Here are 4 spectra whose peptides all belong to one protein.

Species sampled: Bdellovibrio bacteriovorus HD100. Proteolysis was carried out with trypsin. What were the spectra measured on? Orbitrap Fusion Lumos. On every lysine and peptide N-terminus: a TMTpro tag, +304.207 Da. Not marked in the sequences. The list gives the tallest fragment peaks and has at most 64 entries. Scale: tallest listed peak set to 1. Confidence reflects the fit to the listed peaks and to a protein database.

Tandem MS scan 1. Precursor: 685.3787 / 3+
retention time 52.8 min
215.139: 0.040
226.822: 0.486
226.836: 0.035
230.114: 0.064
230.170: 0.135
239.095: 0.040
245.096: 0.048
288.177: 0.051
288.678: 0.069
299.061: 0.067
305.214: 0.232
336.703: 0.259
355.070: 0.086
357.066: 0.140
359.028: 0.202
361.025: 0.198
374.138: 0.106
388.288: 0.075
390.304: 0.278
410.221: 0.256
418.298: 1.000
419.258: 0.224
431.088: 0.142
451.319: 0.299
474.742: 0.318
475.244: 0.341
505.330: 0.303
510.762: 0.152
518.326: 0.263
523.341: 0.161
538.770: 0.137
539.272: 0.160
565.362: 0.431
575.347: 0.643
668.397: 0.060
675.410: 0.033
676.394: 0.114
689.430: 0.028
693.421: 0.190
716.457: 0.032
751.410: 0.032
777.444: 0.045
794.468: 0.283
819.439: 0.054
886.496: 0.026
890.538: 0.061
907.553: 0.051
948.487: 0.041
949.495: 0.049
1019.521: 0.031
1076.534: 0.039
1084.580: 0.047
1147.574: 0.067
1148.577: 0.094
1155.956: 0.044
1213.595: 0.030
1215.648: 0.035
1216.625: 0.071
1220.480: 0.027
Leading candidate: NVGPM[Oxidation]EAGALTQNK (near certain, 99%)
Peak identities: {"b3": 575.347, "y2": 565.362, "y1": 451.319, "y4": 794.468, "b2": 518.326, "tag ion": 305.214, "b1": 419.258, "y3": 693.421, "y3-NH3": 676.394, "internal-PM[Oxidation]E": 374.138, "b9 isotope": 1148.577, "b9": 1147.574, "b5": 819.439, "y5": 907.553, "y4-NH3": 777.444, "b8": 1076.534, "y3-H2O": 675.410, "b7": 1019.521}

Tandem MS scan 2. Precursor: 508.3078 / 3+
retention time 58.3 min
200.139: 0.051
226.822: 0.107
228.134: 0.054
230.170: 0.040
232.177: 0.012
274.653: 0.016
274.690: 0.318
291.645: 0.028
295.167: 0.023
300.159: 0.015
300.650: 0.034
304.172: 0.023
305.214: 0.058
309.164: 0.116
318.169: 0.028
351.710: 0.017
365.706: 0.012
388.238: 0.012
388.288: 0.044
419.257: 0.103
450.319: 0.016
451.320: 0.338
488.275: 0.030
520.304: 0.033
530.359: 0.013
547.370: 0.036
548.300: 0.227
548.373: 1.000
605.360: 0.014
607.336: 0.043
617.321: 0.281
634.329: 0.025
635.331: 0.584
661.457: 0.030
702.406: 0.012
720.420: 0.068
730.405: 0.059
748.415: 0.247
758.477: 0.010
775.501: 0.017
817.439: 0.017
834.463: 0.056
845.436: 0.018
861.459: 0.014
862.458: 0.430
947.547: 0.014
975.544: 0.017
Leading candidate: NESINLPK (near certain, 99%)
Peak identities: {"y2": 548.373, "b3": 635.331, "b5": 862.458, "y1": 451.320, "y2^2+": 274.690, "b3-H2O": 617.321, "b4": 748.415, "b2": 548.300, "b1": 419.257, "a4": 720.420, "b4-H2O": 730.405, "tag ion": 305.214, "a5": 834.463, "internal-IN": 228.134, "internal-IN-CO": 200.139, "a3": 607.336, "a2": 520.304, "y3": 661.457, "b5-NH3": 845.436, "y4": 775.501, "b6": 975.544, "a6": 947.547, "y2-H2O": 530.359, "y4-NH3": 758.477}

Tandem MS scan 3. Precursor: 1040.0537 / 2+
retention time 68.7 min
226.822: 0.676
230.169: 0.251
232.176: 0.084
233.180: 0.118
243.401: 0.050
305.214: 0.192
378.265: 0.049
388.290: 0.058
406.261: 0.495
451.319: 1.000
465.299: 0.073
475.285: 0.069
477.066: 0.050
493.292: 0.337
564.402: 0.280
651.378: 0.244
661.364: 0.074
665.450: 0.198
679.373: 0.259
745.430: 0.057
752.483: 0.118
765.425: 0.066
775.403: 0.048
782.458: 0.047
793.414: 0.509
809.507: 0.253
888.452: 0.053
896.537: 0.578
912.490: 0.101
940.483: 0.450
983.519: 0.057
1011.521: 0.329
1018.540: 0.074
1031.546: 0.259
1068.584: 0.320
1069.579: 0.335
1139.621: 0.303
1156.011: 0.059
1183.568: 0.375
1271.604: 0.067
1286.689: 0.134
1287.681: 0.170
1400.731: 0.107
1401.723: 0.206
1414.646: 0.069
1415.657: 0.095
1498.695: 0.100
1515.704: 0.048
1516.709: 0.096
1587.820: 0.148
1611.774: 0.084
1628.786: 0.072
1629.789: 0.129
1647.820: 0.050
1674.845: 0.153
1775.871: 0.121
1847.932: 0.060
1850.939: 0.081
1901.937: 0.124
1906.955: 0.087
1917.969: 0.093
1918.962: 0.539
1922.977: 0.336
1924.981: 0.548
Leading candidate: TSWNFAGDSGSTIK (near certain, 99%)
Peak identities: {"y1": 451.319, "y6": 896.537, "b4": 793.414, "b1": 406.261, "b5": 940.483, "b8": 1183.568, "b2": 493.292, "y8 isotope": 1069.579, "b6": 1011.521, "y8": 1068.584, "y9": 1139.621, "y2": 564.402, "b3": 679.373, "prec-NH3^2+": 1031.546, "y5": 809.507, "a3": 651.378, "y3": 665.450, "tag ion": 305.214, "y10": 1286.689, "b13 isotope": 1629.789, "y4": 752.483, "y11": 1400.731, "a5": 912.490, "b11 isotope": 1415.657, "b3-H2O": 661.364, "a2": 465.299, "b13": 1628.786, "b11": 1414.646, "b2-H2O": 475.285, "a4": 765.425, "a6": 983.519, "a1": 378.265, "b4-H2O": 775.403, "b12": 1515.704}

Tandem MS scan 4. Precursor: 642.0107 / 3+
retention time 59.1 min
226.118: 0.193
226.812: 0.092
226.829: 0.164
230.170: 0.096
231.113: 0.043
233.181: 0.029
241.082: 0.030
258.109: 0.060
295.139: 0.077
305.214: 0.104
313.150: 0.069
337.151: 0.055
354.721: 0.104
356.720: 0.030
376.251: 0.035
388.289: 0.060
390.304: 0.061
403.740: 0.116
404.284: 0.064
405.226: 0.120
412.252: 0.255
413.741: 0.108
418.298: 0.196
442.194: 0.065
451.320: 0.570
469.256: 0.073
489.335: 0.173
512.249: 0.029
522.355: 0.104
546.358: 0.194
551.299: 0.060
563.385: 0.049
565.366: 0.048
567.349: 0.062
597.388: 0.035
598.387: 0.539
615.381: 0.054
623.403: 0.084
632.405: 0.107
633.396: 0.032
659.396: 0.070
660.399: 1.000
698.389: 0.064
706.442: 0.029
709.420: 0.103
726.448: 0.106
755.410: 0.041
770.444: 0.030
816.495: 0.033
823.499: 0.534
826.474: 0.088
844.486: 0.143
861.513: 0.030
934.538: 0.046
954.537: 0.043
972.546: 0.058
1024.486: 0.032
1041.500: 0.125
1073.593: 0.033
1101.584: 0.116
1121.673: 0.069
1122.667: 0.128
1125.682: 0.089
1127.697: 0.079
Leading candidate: VYMGNGDIM[Oxidation]TAK (near certain, 99%)
Peak identities: {"y1": 451.320, "b7": 1041.500, "y2": 522.355, "tag ion": 305.214, "y3": 623.403, "b1": 404.284, "b3": 698.389, "b2": 567.349, "b4": 755.410, "b7-NH3": 1024.486, "y4": 770.444, "y4-CH4SO": 706.442}
Further peaks fit a co-eluting peptide: LAGNPSQEPQFK, charge 3, m/z 642.03; its peaks: b2 489.335, b3 546.358, y2 598.387, b4 660.399, y3 726.448, y4 823.499, b6 844.486, b7 972.546, b8 1101.584

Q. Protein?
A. Uncharacterized protein (Bd2212, Q6ML11).

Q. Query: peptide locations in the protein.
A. NVGPMEAGALTQNK (115-128), NESINLPK (179-186), VYMGNGDIMTAK (311-322), TSWNFAGDSGSTIK (797-810).

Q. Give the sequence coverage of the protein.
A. In residues: 48 of 995, or 5%.